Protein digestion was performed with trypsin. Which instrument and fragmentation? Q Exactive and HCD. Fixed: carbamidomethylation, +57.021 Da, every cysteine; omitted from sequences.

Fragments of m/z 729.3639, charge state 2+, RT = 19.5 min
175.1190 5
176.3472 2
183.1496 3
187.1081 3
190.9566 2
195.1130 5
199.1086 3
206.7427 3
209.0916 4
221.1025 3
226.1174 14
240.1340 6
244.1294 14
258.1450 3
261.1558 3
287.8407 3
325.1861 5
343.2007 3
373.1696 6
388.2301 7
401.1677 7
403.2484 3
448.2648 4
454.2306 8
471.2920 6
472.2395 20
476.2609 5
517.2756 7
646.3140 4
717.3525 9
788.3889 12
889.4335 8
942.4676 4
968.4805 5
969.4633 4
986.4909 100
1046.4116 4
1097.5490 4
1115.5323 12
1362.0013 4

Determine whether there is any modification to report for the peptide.
No reportable modification.

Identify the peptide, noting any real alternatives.
VDKEPTAAEEAAAR, probability 99%

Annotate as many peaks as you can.
986.4909 = y10 | 472.2395 = b4 | 244.1294 = internal DK | 1115.5323 = y11 | 788.3889 = y8 | 717.3525 = y7 | 889.4335 = y9 | 454.2306 = b4-H2O | 388.2301 = y4 | 517.2756 = y5 | 401.1677 = internal AAEE | 240.1340 = internal KE-H2O | 373.1696 = internal DKE | 325.1861 = b3-H2O | 968.4805 = y10-H2O | 175.1190 = y1 | 969.4633 = y10-NH3 | 646.3140 = y6 | 343.2007 = b3 | 199.1086 = internal PT | 187.1081 = a2 | 258.1450 = internal KE

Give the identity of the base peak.
The ion y10 accounts for m/z 986.4909: the last 10 residues (PTAAEEAAAR), charge 1+.

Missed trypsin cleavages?
Missed sites: 1, after K3.